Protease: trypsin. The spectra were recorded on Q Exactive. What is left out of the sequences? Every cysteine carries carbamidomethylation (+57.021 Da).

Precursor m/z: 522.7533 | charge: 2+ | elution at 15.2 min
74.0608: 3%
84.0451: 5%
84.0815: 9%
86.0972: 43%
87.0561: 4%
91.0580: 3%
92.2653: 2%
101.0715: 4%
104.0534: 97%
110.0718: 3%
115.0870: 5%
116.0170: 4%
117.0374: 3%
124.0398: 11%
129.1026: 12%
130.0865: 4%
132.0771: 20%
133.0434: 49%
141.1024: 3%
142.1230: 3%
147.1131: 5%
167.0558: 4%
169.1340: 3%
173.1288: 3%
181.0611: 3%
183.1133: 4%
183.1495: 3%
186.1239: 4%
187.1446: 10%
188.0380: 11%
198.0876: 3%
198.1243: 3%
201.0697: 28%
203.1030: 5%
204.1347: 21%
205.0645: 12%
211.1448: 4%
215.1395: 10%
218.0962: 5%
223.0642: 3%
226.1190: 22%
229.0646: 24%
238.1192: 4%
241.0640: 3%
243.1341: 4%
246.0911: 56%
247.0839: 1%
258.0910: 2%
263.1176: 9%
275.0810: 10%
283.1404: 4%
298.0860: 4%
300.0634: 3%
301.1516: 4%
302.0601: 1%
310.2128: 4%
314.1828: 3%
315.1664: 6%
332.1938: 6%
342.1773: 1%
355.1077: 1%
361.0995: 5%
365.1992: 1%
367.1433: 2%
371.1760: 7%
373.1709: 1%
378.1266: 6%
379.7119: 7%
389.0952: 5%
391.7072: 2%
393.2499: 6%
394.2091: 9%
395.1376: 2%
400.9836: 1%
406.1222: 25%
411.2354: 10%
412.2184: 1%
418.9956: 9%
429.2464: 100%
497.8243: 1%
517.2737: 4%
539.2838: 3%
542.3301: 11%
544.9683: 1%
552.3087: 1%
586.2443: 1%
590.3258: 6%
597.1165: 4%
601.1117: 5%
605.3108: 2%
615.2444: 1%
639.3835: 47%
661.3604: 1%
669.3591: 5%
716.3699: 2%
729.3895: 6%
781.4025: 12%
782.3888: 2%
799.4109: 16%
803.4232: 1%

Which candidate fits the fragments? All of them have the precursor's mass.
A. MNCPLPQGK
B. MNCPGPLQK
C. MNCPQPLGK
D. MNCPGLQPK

A, namely MNCPLPQGK. b and y ions matched to peaks: 9 for A, 6 for B, 7 for C and 6 for D.

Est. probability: 99%
Ion assignments:
147.1131,y1 +K
204.1347,y2 +G
332.1938,y3 +Q
429.2464,y4 +P
542.3301,y5 +L
639.3835,y6 +P
799.4109,y7 +C
246.0911,b2 +MN
406.1222,b3 +C
129.1026,y1-18
130.0865,y1-17
186.1239,y2-18
314.1828,y3-18
315.1664,y3-17
411.2354,y4-18
412.2184,y4-17
782.3888,y7-17
229.0646,b2-17
389.0952,b3-17
218.0962,a2
378.1266,a3
183.1495,int(PL-28)
198.1243,int(PQ-28)
211.1448,int(PL)
226.1190,int(PQ)
247.0839,int(NC-28)
258.0910,int(CP)
275.0810,int(NC)
283.1404,int(PQG)
371.1760,int(CPL)
84.0451,immonium Q-17
84.0815,immonium K-17
86.0972,immonium L/I
87.0561,immonium N
101.0715,immonium Q
104.0534,immonium M
133.0434,immonium C(cam)